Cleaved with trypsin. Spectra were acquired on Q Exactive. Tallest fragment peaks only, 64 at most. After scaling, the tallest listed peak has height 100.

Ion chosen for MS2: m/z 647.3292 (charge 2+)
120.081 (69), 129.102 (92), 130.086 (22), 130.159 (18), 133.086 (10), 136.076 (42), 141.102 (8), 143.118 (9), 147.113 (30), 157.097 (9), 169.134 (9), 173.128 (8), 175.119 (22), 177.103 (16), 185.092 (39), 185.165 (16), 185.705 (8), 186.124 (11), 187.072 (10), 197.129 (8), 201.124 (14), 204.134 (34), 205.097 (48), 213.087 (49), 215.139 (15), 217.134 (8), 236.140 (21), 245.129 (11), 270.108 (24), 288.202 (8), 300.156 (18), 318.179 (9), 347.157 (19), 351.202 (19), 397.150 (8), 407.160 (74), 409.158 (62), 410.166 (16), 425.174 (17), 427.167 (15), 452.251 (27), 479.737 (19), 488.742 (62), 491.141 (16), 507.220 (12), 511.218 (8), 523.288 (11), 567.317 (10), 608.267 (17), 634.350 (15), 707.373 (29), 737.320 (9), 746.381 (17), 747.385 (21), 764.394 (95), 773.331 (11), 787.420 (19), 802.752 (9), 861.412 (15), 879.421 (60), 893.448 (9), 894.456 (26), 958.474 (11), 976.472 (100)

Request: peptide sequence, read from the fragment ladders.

The neutral mass is 1292.644 Da for the 2+ precursor at m/z 647.3292.

From the C-terminus, the y series, with water plus one proton (19.018) as its origin:
y1 147.113: +128.095 = K
y2 204.134: +57.021 = G
y3 351.202: +147.068 = F
y4 452.251: +101.049 = T
y5 523.288: +71.037 = A
y7 707.373: +184.085 = maybe P + S; order not shown
y8 764.394: +57.021 = G
y9 879.421: +115.027 = D
y10 976.472: +97.051 = P
Last y ion to whole peptide (MH+): 317.18 = an unresolved gap

b series, read from the N-terminus, beginning at a proton (1.007):
b2 205.097: +204.090 = maybe F + G; order not shown
b3 318.179: +113.082 = L/I

From these steps alone: (204.090 Da)LPDG(184.085 Da)ATFGK. Each L may be isoleucine.

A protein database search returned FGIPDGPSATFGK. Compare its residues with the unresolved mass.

- FG: calculated 204.090, observed 204.090
- PS: calculated 184.085, observed 184.085
Calculated mass 1292.640 Da; observed 1292.644 Da.

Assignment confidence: 0.99
Marked peaks: 147.113 [y1] | 204.134 [y2] | 351.202 [y3] | 452.251 [y4] | 523.288 [y5] | 707.373 [y7] | 764.394 [y8] | 879.421 [y9] | 976.472 [y10] | 488.742 [y10++] | 205.097 [b2] | 318.179 [b3] | 129.102 [y1-H2O] | 130.086 [y1-NH3] | 186.124 [y2-H2O] | 746.381 [y8-H2O] | 861.412 [y9-H2O] | 479.737 [y10-H2O++] | 177.103 [a2] | 157.097 [internal-PS-CO] | 185.092 [internal-PS] | 213.087 [internal-PD] | 270.108 [internal-PDG] | 120.081 [imm. F]